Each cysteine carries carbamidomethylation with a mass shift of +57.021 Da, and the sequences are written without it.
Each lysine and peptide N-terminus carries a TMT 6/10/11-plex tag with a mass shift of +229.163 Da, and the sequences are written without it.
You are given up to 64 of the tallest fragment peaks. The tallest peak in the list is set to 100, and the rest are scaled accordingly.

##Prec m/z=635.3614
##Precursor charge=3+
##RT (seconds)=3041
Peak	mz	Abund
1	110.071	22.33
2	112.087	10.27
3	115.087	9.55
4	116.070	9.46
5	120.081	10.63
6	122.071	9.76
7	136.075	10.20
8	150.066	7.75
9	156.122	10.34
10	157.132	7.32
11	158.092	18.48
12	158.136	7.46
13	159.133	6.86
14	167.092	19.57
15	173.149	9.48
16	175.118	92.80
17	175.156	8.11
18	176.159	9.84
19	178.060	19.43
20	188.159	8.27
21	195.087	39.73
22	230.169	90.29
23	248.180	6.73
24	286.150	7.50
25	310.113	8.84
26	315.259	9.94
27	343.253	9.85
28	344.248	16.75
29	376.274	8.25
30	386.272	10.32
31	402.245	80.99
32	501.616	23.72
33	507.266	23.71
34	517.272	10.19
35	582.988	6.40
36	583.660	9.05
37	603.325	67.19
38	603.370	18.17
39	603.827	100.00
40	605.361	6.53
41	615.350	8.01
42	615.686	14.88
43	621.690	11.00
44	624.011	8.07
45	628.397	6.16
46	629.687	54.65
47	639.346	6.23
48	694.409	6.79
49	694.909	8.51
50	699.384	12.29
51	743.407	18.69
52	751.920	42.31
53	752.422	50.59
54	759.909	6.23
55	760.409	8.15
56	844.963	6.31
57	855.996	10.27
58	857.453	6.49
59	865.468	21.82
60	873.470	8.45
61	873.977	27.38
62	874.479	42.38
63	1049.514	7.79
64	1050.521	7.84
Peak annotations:
y1 +R 175.118
y3 +VQ 402.245
y4 +D 517.272
y10++ 759.909
b1 +R 386.272
b3 +LE 628.397
b7++ 694.409
b8++ +D 751.920
y1-NH3 158.092
y2-NH3 286.150
b8-NH3++ 743.407
precursor-NH3+++ 629.687
imm(R-NH3) 112.087
cleaved tag 230.169
b7++ isotope 694.909
b8++ isotope 752.422
y10++ isotope 760.409
Sequence: RLECLKEDVQR, 99%
Mods: only the fixed ones | Formula: C75[13C]8H144N22[15N]2O24S | Theoretical neutral mass: 1903.0715 Da | Error: -4.8 ppm | Matched intensity: 41% | Backbone bonds with an ion: 5 of 10 | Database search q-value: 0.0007 | Source protein: Cell division cycle 5-like protein (Cdc5l, Q6A068) | Location: 766-776 | Protein's organism: Mus musculus | Residues the ladder does not order: L2-E3, C4-E7, V9-Q10

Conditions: The analysed material came from Mus musculus. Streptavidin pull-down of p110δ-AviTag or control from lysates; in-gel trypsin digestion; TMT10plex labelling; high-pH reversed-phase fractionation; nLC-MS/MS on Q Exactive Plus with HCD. Sample conditions: material: CD4+ T cell blasts; extract: streptavidin affinity purification; mixed: p110δ-AviTag vs control pull-down, unstimulated vs TCR-stimulated. The protease used was trypsin. Mass spectrometer: Q Exactive Plus. Fragmentation method: HCD.